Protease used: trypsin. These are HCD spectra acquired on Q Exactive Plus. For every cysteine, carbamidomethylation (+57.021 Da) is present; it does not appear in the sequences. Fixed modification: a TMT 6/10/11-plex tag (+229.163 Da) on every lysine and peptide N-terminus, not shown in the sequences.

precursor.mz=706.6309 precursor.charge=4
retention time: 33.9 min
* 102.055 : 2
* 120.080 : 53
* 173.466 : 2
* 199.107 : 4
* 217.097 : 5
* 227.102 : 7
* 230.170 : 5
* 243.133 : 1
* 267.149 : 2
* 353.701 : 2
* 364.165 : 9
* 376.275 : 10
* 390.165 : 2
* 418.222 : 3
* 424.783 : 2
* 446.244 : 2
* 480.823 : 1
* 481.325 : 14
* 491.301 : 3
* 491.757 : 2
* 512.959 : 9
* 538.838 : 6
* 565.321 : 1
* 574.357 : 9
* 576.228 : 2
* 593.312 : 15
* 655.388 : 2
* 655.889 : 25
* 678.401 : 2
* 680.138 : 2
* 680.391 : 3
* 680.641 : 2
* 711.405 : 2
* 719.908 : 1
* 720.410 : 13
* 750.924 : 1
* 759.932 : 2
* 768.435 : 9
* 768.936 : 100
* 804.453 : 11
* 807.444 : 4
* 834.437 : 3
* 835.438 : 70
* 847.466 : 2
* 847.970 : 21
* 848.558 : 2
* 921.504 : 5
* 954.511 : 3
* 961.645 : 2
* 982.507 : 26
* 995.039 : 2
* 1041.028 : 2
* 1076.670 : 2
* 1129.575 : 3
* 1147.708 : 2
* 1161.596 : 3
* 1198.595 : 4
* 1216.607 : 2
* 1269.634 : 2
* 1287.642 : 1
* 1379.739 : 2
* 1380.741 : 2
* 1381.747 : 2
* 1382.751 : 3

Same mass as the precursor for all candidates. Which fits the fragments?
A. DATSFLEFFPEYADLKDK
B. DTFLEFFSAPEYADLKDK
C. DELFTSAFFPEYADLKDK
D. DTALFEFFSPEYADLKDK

Choice B (DTFLEFFSAPEYADLKDK). Per candidate, the matched b and y ions number 15 for A, 25 for B, 17 for C and 16 for D.

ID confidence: 0.99
Peak labels:
- y9^2, 768.936
- b5, 835.438
- imm F, 120.080
- b6, 982.507
- y7^2, 655.889
- y11^2, 847.970
- b3, 593.312
- y4^2, 481.325
- y8^2, 720.410
- y10^2, 804.453
- y1, 376.275
- y6^2, 574.357
- y9^3, 512.959
- PE internal, 227.102
- y5^2, 538.838
- whole tag, 230.170
- y12^2, 921.504
- PE-CO internal, 199.107
- b8-H2O, 1198.595
- a5, 807.444
- y2, 491.301
- a6, 954.511
- b7, 1129.575
- y3^2, 424.783
- b2, 446.244
- b8, 1216.607
- PEY internal, 390.165
- b9-H2O, 1269.634
- PEYAD internal, 576.228
- y8-H2O^2, 711.405
- y9-H2O^2, 759.932
- y5, 1076.670
- y13^2, 995.039
- y6, 1147.708
- imm E, 102.055
- y4, 961.645
- y3, 848.558
- LE internal, 243.133
- a3, 565.321
- b9, 1287.642